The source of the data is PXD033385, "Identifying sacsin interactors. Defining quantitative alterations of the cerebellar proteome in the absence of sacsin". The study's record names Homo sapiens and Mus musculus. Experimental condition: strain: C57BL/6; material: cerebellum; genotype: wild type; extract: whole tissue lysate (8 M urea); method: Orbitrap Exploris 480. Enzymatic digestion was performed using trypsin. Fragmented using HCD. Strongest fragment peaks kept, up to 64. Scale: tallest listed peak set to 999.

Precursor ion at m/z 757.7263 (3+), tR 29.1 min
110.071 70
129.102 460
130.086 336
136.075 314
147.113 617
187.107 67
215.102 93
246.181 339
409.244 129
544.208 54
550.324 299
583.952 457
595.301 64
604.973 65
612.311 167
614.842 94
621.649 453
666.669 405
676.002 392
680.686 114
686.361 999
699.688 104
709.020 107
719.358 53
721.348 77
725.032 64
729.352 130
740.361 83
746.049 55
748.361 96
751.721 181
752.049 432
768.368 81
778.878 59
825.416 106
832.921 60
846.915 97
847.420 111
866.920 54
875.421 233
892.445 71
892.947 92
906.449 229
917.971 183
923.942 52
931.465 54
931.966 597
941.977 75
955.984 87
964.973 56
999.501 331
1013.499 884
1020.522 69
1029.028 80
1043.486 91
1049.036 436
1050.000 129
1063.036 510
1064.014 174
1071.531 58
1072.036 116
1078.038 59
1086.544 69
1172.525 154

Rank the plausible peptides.
VDSGYRVHEELRNHGLYVK
Conf.: 99%
Lower-ranked matches: nothing close

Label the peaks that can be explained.
110.071 [Imm-H] | 129.102 [y1-H2O] | 130.086 [y1-NH3] | 136.075 [Imm-Y] | 147.113 [y1] | 187.107 [a2] | 215.102 [b2] | 246.181 [y2] | 409.244 [y3] | 550.324 [y9 2+] | 614.842 [y10 2+] | 686.361 [y17 3+] | 751.721 [prec-H2O 3+] | 752.049 [prec-NH3 3+] | 846.915 [b14 2+] | 847.420 [b14 2+ isotope] | 866.920 [b15-NH3 2+] | 875.421 [b15 2+] | 931.966 [b16 2+] | 1013.499 [b17 2+] | 1020.522 [y17-NH3 2+] | 1029.028 [y17 2+] | 1043.486 [b9] | 1063.036 [b18 2+] | 1078.038 [y18-NH3 2+] | 1086.544 [y18 2+] | 1172.525 [b10]